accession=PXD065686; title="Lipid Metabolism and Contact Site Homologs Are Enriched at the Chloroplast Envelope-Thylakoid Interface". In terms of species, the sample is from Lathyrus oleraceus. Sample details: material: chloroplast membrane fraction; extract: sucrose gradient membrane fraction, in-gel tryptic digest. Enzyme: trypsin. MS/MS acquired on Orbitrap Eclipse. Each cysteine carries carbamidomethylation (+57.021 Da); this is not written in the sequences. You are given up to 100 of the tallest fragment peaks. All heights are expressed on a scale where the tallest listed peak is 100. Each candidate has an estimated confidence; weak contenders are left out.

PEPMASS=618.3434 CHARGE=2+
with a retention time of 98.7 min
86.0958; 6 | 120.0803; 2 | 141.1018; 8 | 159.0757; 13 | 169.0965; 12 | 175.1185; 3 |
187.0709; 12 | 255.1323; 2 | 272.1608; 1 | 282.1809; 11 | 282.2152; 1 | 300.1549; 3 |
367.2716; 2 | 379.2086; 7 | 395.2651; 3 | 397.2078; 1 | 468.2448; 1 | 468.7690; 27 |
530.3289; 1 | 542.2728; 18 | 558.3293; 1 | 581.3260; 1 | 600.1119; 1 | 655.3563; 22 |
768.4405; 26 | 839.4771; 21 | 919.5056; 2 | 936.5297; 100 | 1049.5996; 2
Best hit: DALPALLYGFR (prob. 99%)
Precursor error: +1.0 ppm; Bonds covered: 8 of 10
Peak assignments: 175.1185 is y1 +R | 379.2086 is y3 +GF | 542.2728 is y4 +Y | 655.3563 is y5 +L | 768.4405 is y6 +L | 839.4771 is y7 +A | 936.5297 is y8 +P | 468.7690 is y8++ | 187.0709 is b2 +DA | 300.1549 is b3 +L | 397.2078 is b4 +P | 468.2448 is b5 +A | 581.3260 is b6 +L | 919.5056 is y8-NH3 | 159.0757 is a2 | 272.1608 is a3 | 141.1018 is internal PA-CO | 169.0965 is internal PA | 282.1809 is internal ALP | 395.2651 is internal LPAL | 558.3293 is internal PALLY | 86.0958 is imm L/I | 120.0803 is imm F